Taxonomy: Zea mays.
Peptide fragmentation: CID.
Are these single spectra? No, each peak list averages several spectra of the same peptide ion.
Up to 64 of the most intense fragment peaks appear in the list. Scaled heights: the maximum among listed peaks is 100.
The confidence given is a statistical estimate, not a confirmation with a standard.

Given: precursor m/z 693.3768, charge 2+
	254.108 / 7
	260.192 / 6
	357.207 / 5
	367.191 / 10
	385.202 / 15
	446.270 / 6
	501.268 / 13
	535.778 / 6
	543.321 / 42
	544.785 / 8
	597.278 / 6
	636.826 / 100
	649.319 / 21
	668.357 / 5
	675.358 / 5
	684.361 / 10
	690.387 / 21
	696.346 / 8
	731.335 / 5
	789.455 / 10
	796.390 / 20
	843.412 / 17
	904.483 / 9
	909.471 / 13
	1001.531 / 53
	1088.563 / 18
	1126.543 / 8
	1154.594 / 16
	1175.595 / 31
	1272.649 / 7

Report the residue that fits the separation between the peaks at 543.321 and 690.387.
Spacing 147.066 -> phenylalanine (F), residue mass 147.068.

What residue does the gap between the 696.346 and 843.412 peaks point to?
Gap 147.066: phenylalanine (F), residue mass 147.068.

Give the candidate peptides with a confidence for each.
  LPSSPDVFPWLK (99%)

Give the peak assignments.
260.192 is y2; 357.207 is a4; 367.191 is b4-H2O; 385.202 is b4; 446.270 is y3; 501.268 is y8²⁺; 535.778 is y9-H2O²⁺; 543.321 is y4; 544.785 is y9²⁺; 597.278 is b6; 636.826 is y11²⁺; 668.357 is a7; 684.361 is prec-H2O²⁺; 690.387 is y5; 696.346 is b7; 789.455 is y6; 843.412 is b8; 904.483 is y7; 1001.531 is y8; 1088.563 is y9; 1126.543 is b10; 1175.595 is y10; 1272.649 is y11

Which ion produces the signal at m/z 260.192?
What appears at m/z 260.192 is y2, namely the last 2 residues (LK), charge 1+.

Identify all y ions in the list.
y2, y3, y4, y5, y6, y7, y8, y9, y10 and y11.

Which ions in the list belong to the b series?
b4, b6, b7, b8 and b10.